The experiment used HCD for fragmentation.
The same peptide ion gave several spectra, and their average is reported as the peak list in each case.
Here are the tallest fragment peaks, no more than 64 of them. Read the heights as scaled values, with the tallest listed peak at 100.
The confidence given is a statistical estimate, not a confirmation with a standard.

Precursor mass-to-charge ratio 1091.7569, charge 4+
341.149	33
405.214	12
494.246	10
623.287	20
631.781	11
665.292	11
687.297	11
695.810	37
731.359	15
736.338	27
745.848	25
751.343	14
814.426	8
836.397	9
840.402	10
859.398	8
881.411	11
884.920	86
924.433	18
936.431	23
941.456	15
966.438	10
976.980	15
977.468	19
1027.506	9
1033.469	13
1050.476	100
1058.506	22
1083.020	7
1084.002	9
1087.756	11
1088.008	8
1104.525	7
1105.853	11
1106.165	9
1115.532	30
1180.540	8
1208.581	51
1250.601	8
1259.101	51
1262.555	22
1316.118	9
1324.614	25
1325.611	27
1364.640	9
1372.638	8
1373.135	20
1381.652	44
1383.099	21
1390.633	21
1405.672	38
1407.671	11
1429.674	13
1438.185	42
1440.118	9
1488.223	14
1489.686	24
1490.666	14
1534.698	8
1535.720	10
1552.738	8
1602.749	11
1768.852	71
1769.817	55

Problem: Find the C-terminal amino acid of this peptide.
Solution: Lysine, i.e. K.

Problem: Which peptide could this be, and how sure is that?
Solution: KMYAEQGGANPDQVLNMTWNYAIPHEPKSEEVAMESNGK [0.99]

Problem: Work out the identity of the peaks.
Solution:
- internal PDQ, 341.149
- y4, 405.214
- b4, 494.246
- b5, 623.287
- b12²⁺, 631.781
- y6, 665.292
- b13-NH3²⁺, 687.297
- b13²⁺, 695.810
- y7, 736.338
- b6, 751.343
- y15²⁺, 836.397
- y16²⁺, 884.920
- b17²⁺, 924.433
- b9, 936.431
- y17²⁺, 941.456
- b18-NH3²⁺, 966.438
- y18²⁺, 976.980
- y18²⁺ isotope, 977.468
- b10-NH3, 1033.469
- b10, 1050.476
- y19²⁺, 1058.506
- y20²⁺, 1115.532
- y11, 1180.540
- y21²⁺, 1208.581
- y22-NH3²⁺, 1250.601
- y22²⁺, 1259.101
- b12, 1262.555
- y23-NH3²⁺, 1316.118
- y23²⁺, 1324.614
- b13-H2O, 1372.638
- y24-NH3²⁺, 1373.135
- y24²⁺, 1381.652
- b13, 1390.633
- y13, 1405.672
- y25-NH3²⁺, 1429.674
- y25²⁺, 1438.185
- b14, 1489.686
- b14 isotope, 1490.666
- y14, 1534.698
- y14 isotope, 1535.720
- b15, 1602.749
- y16, 1768.852
- y32-H2O²⁺, 1769.817

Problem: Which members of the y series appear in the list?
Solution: y4, y6, y7, y11, y13, y14, y15, y16, y17, y18, y19, y20, y21, y22, y23, y24 and y25.